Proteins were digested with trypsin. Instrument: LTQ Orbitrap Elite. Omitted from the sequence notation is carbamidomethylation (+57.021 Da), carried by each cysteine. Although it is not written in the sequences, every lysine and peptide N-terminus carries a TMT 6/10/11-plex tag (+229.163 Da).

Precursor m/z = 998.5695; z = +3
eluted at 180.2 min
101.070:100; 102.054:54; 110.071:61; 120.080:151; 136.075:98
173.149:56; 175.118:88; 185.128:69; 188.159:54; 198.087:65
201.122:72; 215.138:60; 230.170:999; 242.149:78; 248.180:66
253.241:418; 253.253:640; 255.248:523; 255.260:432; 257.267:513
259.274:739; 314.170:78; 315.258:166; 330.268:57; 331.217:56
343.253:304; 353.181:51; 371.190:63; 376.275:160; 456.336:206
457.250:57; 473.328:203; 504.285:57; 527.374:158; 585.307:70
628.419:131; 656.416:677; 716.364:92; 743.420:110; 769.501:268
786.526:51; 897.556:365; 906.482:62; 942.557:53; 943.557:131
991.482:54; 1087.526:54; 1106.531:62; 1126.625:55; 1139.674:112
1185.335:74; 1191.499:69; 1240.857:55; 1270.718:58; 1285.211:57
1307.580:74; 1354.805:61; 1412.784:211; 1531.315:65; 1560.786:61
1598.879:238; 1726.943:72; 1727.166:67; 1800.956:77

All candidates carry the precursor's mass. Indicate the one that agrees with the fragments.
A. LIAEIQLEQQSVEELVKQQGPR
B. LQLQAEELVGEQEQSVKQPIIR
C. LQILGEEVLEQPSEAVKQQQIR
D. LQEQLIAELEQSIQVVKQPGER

A: LIAEIQLEQQSVEELVKQQGPR. Matched b and y ions per candidate: 14 for A, 2 for B, 2 for C and 4 for D.

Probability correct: 0.99
Fragment matches:
  230.170 whole tag
  656.416 b4
  897.556 b6
  343.253 b1
  769.501 b5
  1598.879 y12
  1412.784 y10
  456.336 b2
  315.258 a1
  527.374 b3
  628.419 a4
  1139.674 b8
  101.070 immonium Q
  175.118 y1
  314.170 IAE internal
  1726.943 y13
  585.307 y5
  371.190 EIQ internal
  457.250 y4
  102.054 immonium E
  942.557 y6
  353.181 EIQ-H2O internal